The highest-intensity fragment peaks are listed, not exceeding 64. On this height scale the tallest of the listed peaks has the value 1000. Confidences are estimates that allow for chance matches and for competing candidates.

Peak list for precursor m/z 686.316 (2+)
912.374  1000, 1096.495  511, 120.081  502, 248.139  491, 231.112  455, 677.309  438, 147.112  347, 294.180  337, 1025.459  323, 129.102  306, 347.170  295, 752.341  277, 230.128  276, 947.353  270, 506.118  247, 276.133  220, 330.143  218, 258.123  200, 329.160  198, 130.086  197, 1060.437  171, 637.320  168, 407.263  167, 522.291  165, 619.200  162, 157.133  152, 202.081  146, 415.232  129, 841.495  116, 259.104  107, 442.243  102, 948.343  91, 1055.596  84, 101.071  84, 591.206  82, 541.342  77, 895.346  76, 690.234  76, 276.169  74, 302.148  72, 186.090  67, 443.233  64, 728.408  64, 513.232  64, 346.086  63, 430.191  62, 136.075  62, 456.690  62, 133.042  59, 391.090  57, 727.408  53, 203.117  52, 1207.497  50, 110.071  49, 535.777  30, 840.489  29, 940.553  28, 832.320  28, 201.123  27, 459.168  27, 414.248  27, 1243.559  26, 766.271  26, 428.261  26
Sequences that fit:
* QFAIC(+57.02)DDDLFK, 0.99
Molecular formula: C61H90N14O20S | Theoretical neutral mass: 1370.6177 Da | Share of listed intensity explained: 76% | Bonds covered: 10 of 10 | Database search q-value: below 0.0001 | Residues the ladder does not order: none
Identified fragments:
912.374  1000 y7, 1096.495  511 y9, 120.081  502 Imm-F, 248.139  491 a2, 231.112  455 unassigned, 677.309  438 parent-H2O++, 147.112  347 y1, 294.180  337 y2, 1025.459  323 y8, 129.102  306 y1-H2O, 347.170  295 b3, 752.341  277 y6, 230.128  276 unassigned, 947.353  270 b8-H2O, 506.118  247 internal-C(+57.02)DDD, 276.133  220 b2, 330.143  218 b3-NH3, 258.123  200 b2-H2O, 329.160  198 b3-H2O, 130.086  197 y1-NH3, 1060.437  171 b9-H2O, 637.320  168 y5, 407.263  167 y3, 522.291  165 y4, 619.200  162 unassigned, 157.133  152 unassigned, 202.081  146 unassigned, 415.232  129 unassigned, 841.495  116 unassigned, 259.104  107 b2-NH3, 442.243  102 b4-H2O, 948.343  91 b8-NH3, 1055.596  84 unassigned, 101.071  84 a1, 591.206  82 unassigned, 541.342  77 unassigned, 895.346  76 y7-NH3, 690.234  76 unassigned, 276.169  74 y2-H2O, 302.148  72 unassigned, 186.090  67 unassigned, 443.233  64 unassigned, 728.408  64 unassigned, 513.232  64 y8++, 346.086  63 internal-DDD, 430.191  62 unassigned, 136.075  62 unassigned, 456.690  62 y7++, 133.042  59 Imm-C(cam), 391.090  57 internal-C(+57.02)DD, 727.408  53 unassigned, 203.117  52 unassigned, 1207.497  50 b10-H2O, 110.071  49 unassigned, 535.777  30 unassigned, 840.489  29 unassigned, 940.553  28 unassigned, 832.320  28 b7-H2O, 201.123  27 unassigned, 459.168  27 internal-DDDL, 414.248  27 unassigned, 1243.559  26 y10, 766.271  26 unassigned, 428.261  26 unassigned

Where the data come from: Organism(s): Nasonia vitripennis. Proteolytic enzyme: trypsin. Which instrument? Q Exactive HF.